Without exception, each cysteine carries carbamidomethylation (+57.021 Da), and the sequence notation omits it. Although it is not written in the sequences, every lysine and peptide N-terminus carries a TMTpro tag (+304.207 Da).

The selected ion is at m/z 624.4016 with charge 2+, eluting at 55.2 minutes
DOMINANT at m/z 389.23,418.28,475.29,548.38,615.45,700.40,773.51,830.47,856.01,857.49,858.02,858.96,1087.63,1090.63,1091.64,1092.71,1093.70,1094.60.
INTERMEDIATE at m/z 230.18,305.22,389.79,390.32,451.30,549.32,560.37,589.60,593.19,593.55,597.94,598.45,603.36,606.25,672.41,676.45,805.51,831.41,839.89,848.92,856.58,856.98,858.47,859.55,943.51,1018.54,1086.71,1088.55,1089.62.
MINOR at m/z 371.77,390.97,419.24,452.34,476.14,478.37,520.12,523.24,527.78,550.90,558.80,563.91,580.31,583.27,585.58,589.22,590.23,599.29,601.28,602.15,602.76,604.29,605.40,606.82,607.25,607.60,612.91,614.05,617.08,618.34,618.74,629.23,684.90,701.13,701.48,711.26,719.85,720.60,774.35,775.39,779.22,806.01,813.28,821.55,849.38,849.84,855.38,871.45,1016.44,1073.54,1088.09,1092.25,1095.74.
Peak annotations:
b1: 418.28
b1+i: 419.24
y1: 451.30
y1+i: 452.34
b2: 475.29
b2+i: 476.14
y2: 548.38
y2+i: 549.32
prec-18(2+): 615.45
y4: 676.45
b5: 700.40
y5: 773.51
y5+i: 774.35
y6: 830.47
y6+i: 831.41
Matches:
1. LGPGAPK (confidence 99%)
Mods: only the fixed ones
Monoisotopic mass: 1246.7895 Da
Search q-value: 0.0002
From protein: 2-C-methyl-D-erythritol 4-phosphate cytidylyltransferase (ispD, A0ABY3WTG7)
Location: 23-29
Stretches of unproven order: G4-A5

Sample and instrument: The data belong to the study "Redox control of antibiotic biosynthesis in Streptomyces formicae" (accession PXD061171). The sample analysed here came from Streptomyces formicae. The sample: material: whole-cell biomass; medium: SFM agar; time: 5 days growth. The protein sample was treated with trypsin for digestion. The instrument was Orbitrap Eclipse, and the fragmentation method was CID. Fragment tolerance: 0.5 m/z.